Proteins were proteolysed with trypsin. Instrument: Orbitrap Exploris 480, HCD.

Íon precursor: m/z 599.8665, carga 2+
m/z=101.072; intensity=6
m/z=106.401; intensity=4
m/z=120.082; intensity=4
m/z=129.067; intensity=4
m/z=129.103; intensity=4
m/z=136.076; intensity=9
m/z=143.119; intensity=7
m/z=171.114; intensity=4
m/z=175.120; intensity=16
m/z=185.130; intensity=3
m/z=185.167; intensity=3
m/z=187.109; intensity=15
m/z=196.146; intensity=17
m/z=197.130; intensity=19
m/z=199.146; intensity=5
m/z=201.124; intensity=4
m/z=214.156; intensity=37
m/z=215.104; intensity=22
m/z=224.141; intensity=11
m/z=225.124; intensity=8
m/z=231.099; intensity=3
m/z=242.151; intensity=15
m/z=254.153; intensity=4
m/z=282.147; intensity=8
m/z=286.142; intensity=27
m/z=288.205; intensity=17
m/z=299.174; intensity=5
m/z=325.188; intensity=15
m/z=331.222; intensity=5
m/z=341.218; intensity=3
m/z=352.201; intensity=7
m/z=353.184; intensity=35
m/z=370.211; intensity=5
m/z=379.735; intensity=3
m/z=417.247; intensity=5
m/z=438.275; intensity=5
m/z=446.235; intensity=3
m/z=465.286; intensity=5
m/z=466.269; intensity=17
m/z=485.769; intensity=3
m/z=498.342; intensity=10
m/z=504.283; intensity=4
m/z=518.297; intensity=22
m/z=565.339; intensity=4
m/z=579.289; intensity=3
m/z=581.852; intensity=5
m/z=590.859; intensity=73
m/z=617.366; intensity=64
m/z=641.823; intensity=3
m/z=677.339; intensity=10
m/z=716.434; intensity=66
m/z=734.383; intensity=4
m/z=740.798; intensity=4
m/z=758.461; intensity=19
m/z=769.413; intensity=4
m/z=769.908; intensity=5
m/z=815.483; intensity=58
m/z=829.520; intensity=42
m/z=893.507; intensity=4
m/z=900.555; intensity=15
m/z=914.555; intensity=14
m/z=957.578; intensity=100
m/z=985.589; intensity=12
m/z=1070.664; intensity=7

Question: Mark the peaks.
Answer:
m/z 957.58: y9
m/z 590.86: precursor-H2O++
m/z 716.43: y6
m/z 617.37: y5
m/z 829.52: y7
m/z 214.16: a2
m/z 353.18: b4-NH3
m/z 518.30: y4
m/z 466.27: b5-NH3
m/z 288.21: y2
m/z 175.12: y1
m/z 242.15: b2
m/z 900.56: y8
m/z 224.14: b2-H2O
m/z 225.12: b2-NH3
m/z 282.15: b3-NH3
m/z 352.20: b4-H2O
m/z 143.12: int LG-CO
m/z 1070.66: y10
m/z 101.07: a1
m/z 370.21: b4
m/z 417.25: y3
m/z 199.15: int VV
m/z 299.17: b3
m/z 465.29: b5-H2O
m/z 171.11: int LG
m/z 565.34: b6-NH3
m/z 893.51: b9-H2O
m/z 129.07: int GA
m/z 201.12: int VT
m/z 185.13: int AL
m/z 231.10: int TE
m/z 341.22: int GALV

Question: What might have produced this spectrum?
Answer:
- QLGALVVTELR [firm]
Apparently also in the isolation window: DVAVGPYPLIR [z=2] - b2 215.10, b3 286.14, y4 498.34, y6 758.46, y7 815.48, y8 914.56, y9 985.59